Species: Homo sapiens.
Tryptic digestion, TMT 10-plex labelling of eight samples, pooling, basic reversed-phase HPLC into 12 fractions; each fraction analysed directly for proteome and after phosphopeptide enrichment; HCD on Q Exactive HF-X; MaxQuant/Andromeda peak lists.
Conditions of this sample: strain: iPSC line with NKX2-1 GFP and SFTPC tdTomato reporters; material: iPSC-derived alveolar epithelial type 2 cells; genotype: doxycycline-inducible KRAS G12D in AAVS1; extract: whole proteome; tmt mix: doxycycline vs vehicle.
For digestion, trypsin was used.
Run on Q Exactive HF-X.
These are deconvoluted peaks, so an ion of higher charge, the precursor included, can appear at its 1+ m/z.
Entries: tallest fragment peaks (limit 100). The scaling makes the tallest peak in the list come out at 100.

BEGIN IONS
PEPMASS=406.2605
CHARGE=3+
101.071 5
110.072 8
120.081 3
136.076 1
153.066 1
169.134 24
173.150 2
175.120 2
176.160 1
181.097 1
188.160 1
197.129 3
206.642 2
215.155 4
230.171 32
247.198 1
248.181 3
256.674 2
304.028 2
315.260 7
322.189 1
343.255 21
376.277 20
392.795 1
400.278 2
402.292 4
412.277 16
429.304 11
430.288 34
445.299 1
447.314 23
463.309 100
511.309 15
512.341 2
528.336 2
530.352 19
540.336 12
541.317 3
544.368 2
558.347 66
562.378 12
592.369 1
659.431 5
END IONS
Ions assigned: 376.277 y1 +K(+229.16), 463.309 y2 +S, 562.378 y3 +V, 659.431 y4 +P, 343.255 b1 +(+229.16)-L, 430.288 b2 +S, 558.347 b3 +Q, 445.299 y2-18, 544.368 y3-18, 412.277 b2-18, 540.336 b3-18, 541.317 b3-17, 315.260 a1, 402.292 a2, 530.352 a3, 169.134 int. PV-28, 197.129 int. PV, 101.071 immonium Q, 230.171 intact tag
Top candidate: (+229.16)-LSQPVSK(+229.16)
Assignment confidence: secure
Modified residues: a TMT 6/10/11-plex tag on the N-terminus and a TMT 6/10/11-plex tag on K7; Elemental formula: C49[13C]8H99N11[15N]2O15; Precursor mass error: +0.3 ppm; Backbone bonds with an ion: 6 of 6; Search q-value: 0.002; Order taken from the database: none